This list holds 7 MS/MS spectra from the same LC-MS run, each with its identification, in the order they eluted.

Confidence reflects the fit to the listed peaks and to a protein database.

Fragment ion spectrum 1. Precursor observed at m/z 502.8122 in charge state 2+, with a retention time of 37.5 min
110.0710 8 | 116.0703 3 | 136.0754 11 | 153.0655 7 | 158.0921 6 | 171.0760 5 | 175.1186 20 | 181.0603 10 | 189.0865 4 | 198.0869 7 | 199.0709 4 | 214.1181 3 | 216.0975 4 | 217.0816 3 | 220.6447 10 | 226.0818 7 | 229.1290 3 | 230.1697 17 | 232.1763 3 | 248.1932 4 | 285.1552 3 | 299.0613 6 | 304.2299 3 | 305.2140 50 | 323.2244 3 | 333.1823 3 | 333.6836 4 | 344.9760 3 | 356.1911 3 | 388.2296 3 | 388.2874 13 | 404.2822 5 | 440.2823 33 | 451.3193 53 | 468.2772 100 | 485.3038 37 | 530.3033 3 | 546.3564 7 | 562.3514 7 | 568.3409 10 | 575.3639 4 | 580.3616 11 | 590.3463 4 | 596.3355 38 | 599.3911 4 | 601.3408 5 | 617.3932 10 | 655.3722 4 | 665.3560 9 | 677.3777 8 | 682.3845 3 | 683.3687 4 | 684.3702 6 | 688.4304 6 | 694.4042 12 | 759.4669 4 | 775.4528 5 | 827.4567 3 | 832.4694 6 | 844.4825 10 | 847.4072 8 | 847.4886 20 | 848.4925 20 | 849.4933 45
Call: [TMTpro]-VAAAAAAR [highly likely, 90%]
Measured neutral mass: 1003.610 Da
Identified fragments:
110.0710 8 [none] | 116.0703 3 [none] | 136.0754 11 [none] | 153.0655 7 [none] | 158.0921 6 [y1-NH3] | 171.0760 5 [none] | 175.1186 20 [y1] | 181.0603 10 [none] | 189.0865 4 [none] | 198.0869 7 [none] | 199.0709 4 [none] | 214.1181 3 [none] | 216.0975 4 [none] | 217.0816 3 [none] | 220.6447 10 [none] | 226.0818 7 [none] | 229.1290 3 [y2-NH3] | 230.1697 17 [none] | 232.1763 3 [none] | 248.1932 4 [none] | 285.1552 3 [none] | 299.0613 6 [none] | 304.2299 3 [none] | 305.2140 50 [intact tag] | 323.2244 3 [none] | 333.1823 3 [none] | 333.6836 4 [none] | 344.9760 3 [none] | 356.1911 3 [none] | 388.2296 3 [y4] | 388.2874 13 [none] | 404.2822 5 [b1] | 440.2823 33 [none] | 451.3193 53 [none] | 468.2772 100 [none] | 485.3038 37 [none] | 530.3033 3 [y6] | 546.3564 7 [b3] | 562.3514 7 [none] | 568.3409 10 [none] | 575.3639 4 [none] | 580.3616 11 [none] | 590.3463 4 [none] | 596.3355 38 [none] | 599.3911 4 [none] | 601.3408 5 [y7] | 617.3932 10 [b4] | 655.3722 4 [none] | 665.3560 9 [none] | 677.3777 8 [none] | 682.3845 3 [none] | 683.3687 4 [none] | 684.3702 6 [none] | 688.4304 6 [b5] | 694.4042 12 [none] | 759.4669 4 [b6] | 775.4528 5 [none] | 827.4567 3 [none] | 832.4694 6 [none] | 844.4825 10 [none] | 847.4072 8 [none] | 847.4886 20 [none] | 848.4925 20 [none] | 849.4933 45 [none]

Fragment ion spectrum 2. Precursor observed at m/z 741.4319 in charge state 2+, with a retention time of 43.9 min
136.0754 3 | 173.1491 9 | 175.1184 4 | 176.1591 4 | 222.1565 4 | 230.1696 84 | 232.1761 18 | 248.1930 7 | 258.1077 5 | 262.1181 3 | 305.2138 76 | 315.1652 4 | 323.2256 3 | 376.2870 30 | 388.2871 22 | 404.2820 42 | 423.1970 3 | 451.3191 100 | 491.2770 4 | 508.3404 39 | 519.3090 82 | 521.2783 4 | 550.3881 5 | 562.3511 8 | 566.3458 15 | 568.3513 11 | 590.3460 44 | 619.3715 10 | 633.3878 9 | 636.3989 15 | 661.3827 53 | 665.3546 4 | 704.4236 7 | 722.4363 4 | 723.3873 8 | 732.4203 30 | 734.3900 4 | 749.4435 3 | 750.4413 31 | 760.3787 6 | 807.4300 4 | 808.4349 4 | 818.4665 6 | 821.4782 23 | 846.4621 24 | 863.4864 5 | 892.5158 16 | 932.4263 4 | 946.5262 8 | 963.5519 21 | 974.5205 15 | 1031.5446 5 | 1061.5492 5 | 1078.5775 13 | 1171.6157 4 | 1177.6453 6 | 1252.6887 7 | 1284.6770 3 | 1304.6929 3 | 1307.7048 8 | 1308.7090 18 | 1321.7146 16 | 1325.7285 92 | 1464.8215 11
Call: [TMTpro]-VDAAANQGK[TMTpro] [almost certain, 99%]
Measured neutral mass: 1480.849 Da
Identified fragments:
136.0754 3 [none] | 173.1491 9 [none] | 175.1184 4 [none] | 176.1591 4 [none] | 222.1565 4 [none] | 230.1696 84 [none] | 232.1761 18 [none] | 248.1930 7 [none] | 258.1077 5 [internal DAA] | 262.1181 3 [none] | 305.2138 76 [intact tag] | 315.1652 4 [none] | 323.2256 3 [none] | 376.2870 30 [a1] | 388.2871 22 [none] | 404.2820 42 [b1] | 423.1970 3 [none] | 451.3191 100 [y1] | 491.2770 4 [none] | 508.3404 39 [y2] | 519.3090 82 [b2] | 521.2783 4 [none] | 550.3881 5 [none] | 562.3511 8 [a3] | 566.3458 15 [none] | 568.3513 11 [none] | 590.3460 44 [b3] | 619.3715 10 [y3-NH3] | 633.3878 9 [a4] | 636.3989 15 [y3] | 661.3827 53 [b4] | 665.3546 4 [none] | 704.4236 7 [a5] | 722.4363 4 [none] | 723.3873 8 [none] | 732.4203 30 [b5] | 734.3900 4 [none] | 749.4435 3 [none] | 750.4413 31 [y4] | 760.3787 6 [none] | 807.4300 4 [none] | 808.4349 4 [none] | 818.4665 6 [a6] | 821.4782 23 [y5] | 846.4621 24 [b6] | 863.4864 5 [none] | 892.5158 16 [y6] | 932.4263 4 [none] | 946.5262 8 [y7-NH3] | 963.5519 21 [y7] | 974.5205 15 [b7] | 1031.5446 5 [b8] | 1061.5492 5 [y8-NH3] | 1078.5775 13 [y8] | 1171.6157 4 [none] | 1177.6453 6 [none] | 1252.6887 7 [none] | 1284.6770 3 [none] | 1304.6929 3 [none] | 1307.7048 8 [none] | 1308.7090 18 [none] | 1321.7146 16 [none] | 1325.7285 92 [none] | 1464.8215 11 [none]

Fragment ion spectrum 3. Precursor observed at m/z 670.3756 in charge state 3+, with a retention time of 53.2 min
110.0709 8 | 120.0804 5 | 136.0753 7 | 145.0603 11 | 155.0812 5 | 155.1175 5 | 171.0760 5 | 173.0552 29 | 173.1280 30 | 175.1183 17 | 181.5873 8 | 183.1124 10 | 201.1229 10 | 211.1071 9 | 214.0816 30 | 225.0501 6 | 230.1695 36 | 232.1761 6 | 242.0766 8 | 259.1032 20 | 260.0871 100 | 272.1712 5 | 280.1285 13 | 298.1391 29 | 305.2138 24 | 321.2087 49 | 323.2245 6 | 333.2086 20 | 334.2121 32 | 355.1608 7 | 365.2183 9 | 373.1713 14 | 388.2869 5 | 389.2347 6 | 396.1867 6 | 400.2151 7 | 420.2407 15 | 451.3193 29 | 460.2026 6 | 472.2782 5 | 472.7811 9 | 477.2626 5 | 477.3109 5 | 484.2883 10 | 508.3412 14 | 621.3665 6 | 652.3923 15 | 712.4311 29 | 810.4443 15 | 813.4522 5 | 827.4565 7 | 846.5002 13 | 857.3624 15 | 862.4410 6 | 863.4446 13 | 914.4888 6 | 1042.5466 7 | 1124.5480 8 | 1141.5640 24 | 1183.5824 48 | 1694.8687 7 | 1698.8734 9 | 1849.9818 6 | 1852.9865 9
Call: [TMTpro]-DK[TMTpro]DQSDGFGK[TMTpro] [highly likely, 90%]
Measured neutral mass: 2008.105 Da
Identified fragments:
110.0709 8 [none] | 120.0804 5 [immonium F] | 136.0753 7 [none] | 145.0603 11 [none] | 155.0812 5 [none] | 155.1175 5 [none] | 171.0760 5 [none] | 173.0552 29 [none] | 173.1280 30 [none] | 175.1183 17 [none] | 181.5873 8 [none] | 183.1124 10 [none] | 201.1229 10 [none] | 211.1071 9 [none] | 214.0816 30 [none] | 225.0501 6 [none] | 230.1695 36 [none] | 232.1761 6 [none] | 242.0766 8 [none] | 259.1032 20 [none] | 260.0871 100 [none] | 272.1712 5 [none] | 280.1285 13 [none] | 298.1391 29 [none] | 305.2138 24 [intact tag] | 321.2087 49 [none] | 323.2245 6 [none] | 333.2086 20 [none] | 334.2121 32 [none] | 355.1608 7 [none] | 365.2183 9 [none] | 373.1713 14 [none] | 388.2869 5 [none] | 389.2347 6 [none] | 396.1867 6 [none] | 400.2151 7 [none] | 420.2407 15 [b1] | 451.3193 29 [y1] | 460.2026 6 [none] | 472.2782 5 [none] | 472.7811 9 [none] | 477.2626 5 [none] | 477.3109 5 [none] | 484.2883 10 [b3^2+] | 508.3412 14 [y2] | 621.3665 6 [none] | 652.3923 15 [none] | 712.4311 29 [y4] | 810.4443 15 [none] | 813.4522 5 [none] | 827.4565 7 [y5] | 846.5002 13 [none] | 857.3624 15 [none] | 862.4410 6 [none] | 863.4446 13 [none] | 914.4888 6 [y6] | 1042.5466 7 [y7] | 1124.5480 8 [none] | 1141.5640 24 [none] | 1183.5824 48 [none] | 1694.8687 7 [none] | 1698.8734 9 [none] | 1849.9818 6 [none] | 1852.9865 9 [none]

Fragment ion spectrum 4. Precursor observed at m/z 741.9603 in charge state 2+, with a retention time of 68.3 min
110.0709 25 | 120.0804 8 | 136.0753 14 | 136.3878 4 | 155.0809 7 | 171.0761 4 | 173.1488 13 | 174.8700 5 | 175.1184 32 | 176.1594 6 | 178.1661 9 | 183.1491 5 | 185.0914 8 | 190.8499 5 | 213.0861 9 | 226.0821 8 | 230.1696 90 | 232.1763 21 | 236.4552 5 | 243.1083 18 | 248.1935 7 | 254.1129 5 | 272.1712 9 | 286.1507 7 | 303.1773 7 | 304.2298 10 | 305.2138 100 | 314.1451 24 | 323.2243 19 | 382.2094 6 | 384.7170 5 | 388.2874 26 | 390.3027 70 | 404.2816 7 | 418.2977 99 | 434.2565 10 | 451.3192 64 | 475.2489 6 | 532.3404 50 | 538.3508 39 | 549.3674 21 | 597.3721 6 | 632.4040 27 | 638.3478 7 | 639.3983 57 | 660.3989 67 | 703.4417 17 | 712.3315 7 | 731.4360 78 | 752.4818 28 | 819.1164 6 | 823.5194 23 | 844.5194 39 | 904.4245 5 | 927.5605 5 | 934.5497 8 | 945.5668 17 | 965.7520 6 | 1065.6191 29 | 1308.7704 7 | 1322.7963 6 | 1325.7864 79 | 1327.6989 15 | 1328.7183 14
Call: [TMTpro]-INQALTSK[TMTpro] [almost certain, 99%]
Measured neutral mass: 1481.906 Da
Identified fragments:
110.0709 25 [none] | 120.0804 8 [none] | 136.0753 14 [none] | 136.3878 4 [none] | 155.0809 7 [none] | 171.0761 4 [none] | 173.1488 13 [none] | 174.8700 5 [none] | 175.1184 32 [none] | 176.1594 6 [none] | 178.1661 9 [none] | 183.1491 5 [none] | 185.0914 8 [none] | 190.8499 5 [none] | 213.0861 9 [none] | 226.0821 8 [none] | 230.1696 90 [none] | 232.1763 21 [none] | 236.4552 5 [none] | 243.1083 18 [internal NQ] | 248.1935 7 [none] | 254.1129 5 [none] | 272.1712 9 [none] | 286.1507 7 [none] | 303.1773 7 [none] | 304.2298 10 [none] | 305.2138 100 [intact tag] | 314.1451 24 [internal NQA] | 323.2243 19 [none] | 382.2094 6 [none] | 384.7170 5 [none] | 388.2874 26 [none] | 390.3027 70 [a1] | 404.2816 7 [none] | 418.2977 99 [b1] | 434.2565 10 [none] | 451.3192 64 [y1] | 475.2489 6 [none] | 532.3404 50 [b2] | 538.3508 39 [y2] | 549.3674 21 [none] | 597.3721 6 [none] | 632.4040 27 [a3] | 638.3478 7 [none] | 639.3983 57 [y3] | 660.3989 67 [b3] | 703.4417 17 [a4] | 712.3315 7 [none] | 731.4360 78 [b4] | 752.4818 28 [y4] | 819.1164 6 [none] | 823.5194 23 [y5] | 844.5194 39 [b5] | 904.4245 5 [none] | 927.5605 5 [b6-H2O] | 934.5497 8 [y6-NH3] | 945.5668 17 [b6] | 965.7520 6 [none] | 1065.6191 29 [y7] | 1308.7704 7 [none] | 1322.7963 6 [none] | 1325.7864 79 [none] | 1327.6989 15 [none] | 1328.7183 14 [none]

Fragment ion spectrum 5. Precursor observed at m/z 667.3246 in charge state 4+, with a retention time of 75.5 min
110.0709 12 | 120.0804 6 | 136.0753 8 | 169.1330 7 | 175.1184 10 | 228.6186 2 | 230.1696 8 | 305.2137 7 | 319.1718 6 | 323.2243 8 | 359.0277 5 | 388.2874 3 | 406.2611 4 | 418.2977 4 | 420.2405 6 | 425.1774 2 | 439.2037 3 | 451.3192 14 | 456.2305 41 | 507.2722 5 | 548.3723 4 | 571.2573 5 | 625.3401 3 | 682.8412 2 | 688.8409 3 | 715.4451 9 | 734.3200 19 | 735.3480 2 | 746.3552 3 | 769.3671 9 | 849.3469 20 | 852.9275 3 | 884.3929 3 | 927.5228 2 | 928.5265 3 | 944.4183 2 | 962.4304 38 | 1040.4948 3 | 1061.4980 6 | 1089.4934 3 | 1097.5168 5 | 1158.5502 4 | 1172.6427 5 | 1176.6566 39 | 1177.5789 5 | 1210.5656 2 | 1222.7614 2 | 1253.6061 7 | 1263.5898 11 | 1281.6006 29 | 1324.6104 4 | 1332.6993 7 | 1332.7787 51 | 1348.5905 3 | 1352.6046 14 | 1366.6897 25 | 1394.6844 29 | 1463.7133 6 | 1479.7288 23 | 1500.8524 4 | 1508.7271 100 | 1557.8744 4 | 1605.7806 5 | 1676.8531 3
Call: [TMTpro]-DSFDDRGPSLNPVLDYDHGSR [almost certain, 99%]
Measured neutral mass: 2665.269 Da
Identified fragments:
110.0709 12 [immonium H] | 120.0804 6 [immonium F] | 136.0753 8 [immonium Y] | 169.1330 7 [none] | 175.1184 10 [y1] | 228.6186 2 [y4^2+] | 230.1696 8 [none] | 305.2137 7 [intact tag] | 319.1718 6 [y3] | 323.2243 8 [none] | 359.0277 5 [none] | 388.2874 3 [none] | 406.2611 4 [none] | 418.2977 4 [none] | 420.2405 6 [b1] | 425.1774 2 [y7^2+] | 439.2037 3 [y4-NH3] | 451.3192 14 [none] | 456.2305 41 [y4] | 507.2722 5 [b2] | 548.3723 4 [none] | 571.2573 5 [y5] | 625.3401 3 [none] | 682.8412 2 [none] | 688.8409 3 [b10-H2O^2+] | 715.4451 9 [none] | 734.3200 19 [y6] | 735.3480 2 [none] | 746.3552 3 [b11-NH3^2+] | 769.3671 9 [b4] | 849.3469 20 [y7] | 852.9275 3 [b13^2+] | 884.3929 3 [b5] | 927.5228 2 [none] | 928.5265 3 [none] | 944.4183 2 [y8-H2O] | 962.4304 38 [y8] | 1040.4948 3 [b6] | 1061.4980 6 [y9] | 1089.4934 3 [none] | 1097.5168 5 [b7] | 1158.5502 4 [y10] | 1172.6427 5 [none] | 1176.6566 39 [none] | 1177.5789 5 [none] | 1210.5656 2 [none] | 1222.7614 2 [none] | 1253.6061 7 [a9] | 1263.5898 11 [b9-H2O] | 1281.6006 29 [b9] | 1324.6104 4 [none] | 1332.6993 7 [none] | 1332.7787 51 [none] | 1348.5905 3 [none] | 1352.6046 14 [none] | 1366.6897 25 [a10] | 1394.6844 29 [b10] | 1463.7133 6 [none] | 1479.7288 23 [none] | 1500.8524 4 [none] | 1508.7271 100 [b11] | 1557.8744 4 [none] | 1605.7806 5 [b12] | 1676.8531 3 [none]

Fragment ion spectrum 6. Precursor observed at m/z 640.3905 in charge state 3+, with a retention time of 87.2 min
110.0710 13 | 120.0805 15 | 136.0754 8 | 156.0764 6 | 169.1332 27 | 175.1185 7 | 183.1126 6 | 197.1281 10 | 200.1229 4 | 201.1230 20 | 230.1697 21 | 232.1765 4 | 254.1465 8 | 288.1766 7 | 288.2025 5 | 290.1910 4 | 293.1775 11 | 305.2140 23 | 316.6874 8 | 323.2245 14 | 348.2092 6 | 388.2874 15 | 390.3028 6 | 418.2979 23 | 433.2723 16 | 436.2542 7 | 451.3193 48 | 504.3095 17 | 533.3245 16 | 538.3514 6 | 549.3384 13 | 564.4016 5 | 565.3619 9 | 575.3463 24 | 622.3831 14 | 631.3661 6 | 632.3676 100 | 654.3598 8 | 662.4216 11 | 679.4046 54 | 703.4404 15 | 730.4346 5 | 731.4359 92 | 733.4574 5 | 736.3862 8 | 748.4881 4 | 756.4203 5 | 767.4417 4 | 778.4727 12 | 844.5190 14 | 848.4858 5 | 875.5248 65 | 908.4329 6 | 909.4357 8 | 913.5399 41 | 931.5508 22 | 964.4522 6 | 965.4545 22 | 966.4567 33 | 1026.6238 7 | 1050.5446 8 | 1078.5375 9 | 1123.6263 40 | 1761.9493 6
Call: [TMTpro]-QAAGVISLPVGGNK[TMTpro] [almost certain, 99%]
Measured neutral mass: 1918.150 Da
Identified fragments:
110.0710 13 [none] | 120.0805 15 [none] | 136.0754 8 [none] | 156.0764 6 [none] | 169.1332 27 [internal PV-CO] | 175.1185 7 [none] | 183.1126 6 [internal IS-H2O] | 197.1281 10 [internal PV] | 200.1229 4 [none] | 201.1230 20 [internal IS] | 230.1697 21 [none] | 232.1765 4 [none] | 254.1465 8 [none] | 288.1766 7 [none] | 288.2025 5 [none] | 290.1910 4 [none] | 293.1775 11 [none] | 305.2140 23 [intact tag] | 316.6874 8 [none] | 323.2245 14 [none] | 348.2092 6 [none] | 388.2874 15 [none] | 390.3028 6 [none] | 418.2979 23 [none] | 433.2723 16 [b1] | 436.2542 7 [none] | 451.3193 48 [y1] | 504.3095 17 [b2] | 533.3245 16 [none] | 538.3514 6 [none] | 549.3384 13 [none] | 564.4016 5 [none] | 565.3619 9 [y2] | 575.3463 24 [b3] | 622.3831 14 [y3] | 631.3661 6 [none] | 632.3676 100 [b4] | 654.3598 8 [none] | 662.4216 11 [none] | 679.4046 54 [y4] | 703.4404 15 [a5] | 730.4346 5 [none] | 731.4359 92 [b5] | 733.4574 5 [none] | 736.3862 8 [none] | 748.4881 4 [none] | 756.4203 5 [none] | 767.4417 4 [none] | 778.4727 12 [y5] | 844.5190 14 [b6] | 848.4858 5 [none] | 875.5248 65 [y6] | 908.4329 6 [none] | 909.4357 8 [none] | 913.5399 41 [b7-H2O] | 931.5508 22 [b7] | 964.4522 6 [none] | 965.4545 22 [none] | 966.4567 33 [none] | 1026.6238 7 [b8-H2O] | 1050.5446 8 [none] | 1078.5375 9 [none] | 1123.6263 40 [none] | 1761.9493 6 [none]

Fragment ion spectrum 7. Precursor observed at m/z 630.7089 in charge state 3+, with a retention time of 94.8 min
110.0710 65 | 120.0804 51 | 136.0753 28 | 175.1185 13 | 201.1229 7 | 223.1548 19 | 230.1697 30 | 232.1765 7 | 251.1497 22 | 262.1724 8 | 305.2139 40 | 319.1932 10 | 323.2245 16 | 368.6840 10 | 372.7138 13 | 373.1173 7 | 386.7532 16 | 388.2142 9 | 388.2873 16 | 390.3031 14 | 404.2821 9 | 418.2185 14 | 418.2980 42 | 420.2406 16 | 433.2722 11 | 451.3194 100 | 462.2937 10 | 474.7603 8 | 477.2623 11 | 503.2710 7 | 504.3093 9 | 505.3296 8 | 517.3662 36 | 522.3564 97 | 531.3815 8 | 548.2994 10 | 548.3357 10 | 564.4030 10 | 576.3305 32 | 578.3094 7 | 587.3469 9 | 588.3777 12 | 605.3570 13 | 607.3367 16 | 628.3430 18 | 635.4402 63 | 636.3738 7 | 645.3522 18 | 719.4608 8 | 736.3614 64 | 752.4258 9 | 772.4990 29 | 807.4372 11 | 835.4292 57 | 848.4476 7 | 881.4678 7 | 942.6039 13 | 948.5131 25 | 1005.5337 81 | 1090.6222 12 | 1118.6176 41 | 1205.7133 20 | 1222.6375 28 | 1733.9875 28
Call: [TMTpro]-DGVC[Carbamidomethyl]VLGLHLAK[TMTpro] [almost certain, 99%]
Measured neutral mass: 1889.105 Da
Identified fragments:
110.0710 65 [immonium H] | 120.0804 51 [none] | 136.0753 28 [none] | 175.1185 13 [none] | 201.1229 7 [none] | 223.1548 19 [internal LH-CO] | 230.1697 30 [none] | 232.1765 7 [none] | 251.1497 22 [internal LH] | 262.1724 8 [none] | 305.2139 40 [intact tag] | 319.1932 10 [none] | 323.2245 16 [none] | 368.6840 10 [none] | 372.7138 13 [none] | 373.1173 7 [none] | 386.7532 16 [y4^2+] | 388.2142 9 [none] | 388.2873 16 [none] | 390.3031 14 [none] | 404.2821 9 [none] | 418.2185 14 [none] | 418.2980 42 [none] | 420.2406 16 [b1] | 433.2722 11 [none] | 451.3194 100 [y1] | 462.2937 10 [none] | 474.7603 8 [none] | 477.2623 11 [b2] | 503.2710 7 [none] | 504.3093 9 [none] | 505.3296 8 [y2-NH3] | 517.3662 36 [none] | 522.3564 97 [y2] | 531.3815 8 [none] | 548.2994 10 [none] | 548.3357 10 [a3] | 564.4030 10 [none] | 576.3305 32 [b3] | 578.3094 7 [none] | 587.3469 9 [none] | 588.3777 12 [none] | 605.3570 13 [none] | 607.3367 16 [none] | 628.3430 18 [b9^2+] | 635.4402 63 [y3] | 636.3738 7 [none] | 645.3522 18 [none] | 719.4608 8 [none] | 736.3614 64 [b4] | 752.4258 9 [none] | 772.4990 29 [y4] | 807.4372 11 [a5] | 835.4292 57 [b5] | 848.4476 7 [none] | 881.4678 7 [none] | 942.6039 13 [y6] | 948.5131 25 [b6] | 1005.5337 81 [b7] | 1090.6222 12 [a8] | 1118.6176 41 [b8] | 1205.7133 20 [none] | 1222.6375 28 [none] | 1733.9875 28 [none]

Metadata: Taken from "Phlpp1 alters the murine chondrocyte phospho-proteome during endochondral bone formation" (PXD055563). The sample analysed here came from Mus musculus. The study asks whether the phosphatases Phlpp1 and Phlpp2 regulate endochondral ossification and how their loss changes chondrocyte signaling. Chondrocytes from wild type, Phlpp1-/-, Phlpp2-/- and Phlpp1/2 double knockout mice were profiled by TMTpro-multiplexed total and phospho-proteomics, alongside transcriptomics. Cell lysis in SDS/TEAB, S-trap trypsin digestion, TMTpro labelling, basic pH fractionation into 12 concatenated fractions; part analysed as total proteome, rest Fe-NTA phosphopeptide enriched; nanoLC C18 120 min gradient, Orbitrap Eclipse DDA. Recorded for this sample: material: chondrocytes; extract: total protein (unenriched); fraction: 03. Proteins were digested with trypsin.